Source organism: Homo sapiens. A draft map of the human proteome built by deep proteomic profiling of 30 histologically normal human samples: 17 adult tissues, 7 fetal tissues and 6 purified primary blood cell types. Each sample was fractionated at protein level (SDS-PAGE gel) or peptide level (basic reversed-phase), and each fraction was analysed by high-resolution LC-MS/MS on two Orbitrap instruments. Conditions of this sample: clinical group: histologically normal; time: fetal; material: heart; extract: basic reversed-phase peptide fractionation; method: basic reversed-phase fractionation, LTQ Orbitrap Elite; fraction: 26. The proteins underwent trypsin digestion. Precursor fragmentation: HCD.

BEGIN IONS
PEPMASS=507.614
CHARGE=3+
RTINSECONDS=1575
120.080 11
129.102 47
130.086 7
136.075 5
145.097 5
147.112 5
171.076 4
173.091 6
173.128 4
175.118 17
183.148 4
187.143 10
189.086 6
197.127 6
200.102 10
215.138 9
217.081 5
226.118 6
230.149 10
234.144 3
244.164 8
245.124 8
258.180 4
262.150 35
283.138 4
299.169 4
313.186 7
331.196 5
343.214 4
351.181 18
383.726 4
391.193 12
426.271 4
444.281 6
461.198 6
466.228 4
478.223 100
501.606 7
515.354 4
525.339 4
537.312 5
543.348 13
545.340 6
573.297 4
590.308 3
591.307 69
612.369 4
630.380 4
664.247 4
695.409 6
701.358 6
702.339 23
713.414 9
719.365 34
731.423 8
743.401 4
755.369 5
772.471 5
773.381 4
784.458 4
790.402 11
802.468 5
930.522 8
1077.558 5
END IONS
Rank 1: TKTIVSTAQISESR
Confidence: 98%
Monoisotopic mass: 1519.8206 Da
Protein: Titin (TTN, Q8WZ42)
Residues: 204-217
Protein's organism: Homo sapiens
Observed mass: 1519.820 Da
Order not fixed by the main ion series: T1-K2
Fragment assignments:
* 478.22 = y4
* 591.31 = y5
* 262.15 = y2
* 719.37 = y6
* 702.34 = y6-NH3
* 351.18 = y6-H2O++
* 175.12 = y1
* 543.35 = b5
* 391.19 = y3
* 790.40 = y7
* 187.14 = int TI-CO
* 230.15 = b2
* 200.10 = int AQ
* 215.14 = int TI
* 713.41 = b7-H2O
* 731.42 = b7
* 245.12 = y2-NH3
* 930.52 = b9
* 313.19 = b3-H2O
* 501.61 = p-H2O+++
* 189.09 = int ST
* 173.09 = int TA
* 701.36 = y6-H2O
* 197.13 = int TI-H2O
* 444.28 = b4
* 461.20 = y4-NH3
* 145.10 = int TA-CO
* 217.08 = int SE
* 331.20 = b3
* 1077.56 = y10
* 802.47 = b8
* 773.38 = y7-NH3
* 630.38 = b6
* 171.08 = int ST-H2O
* 525.34 = b5-H2O
* 515.35 = a5
* 426.27 = b4-H2O
* 784.46 = b8-H2O
* 612.37 = b6-H2O
* 573.30 = y5-H2O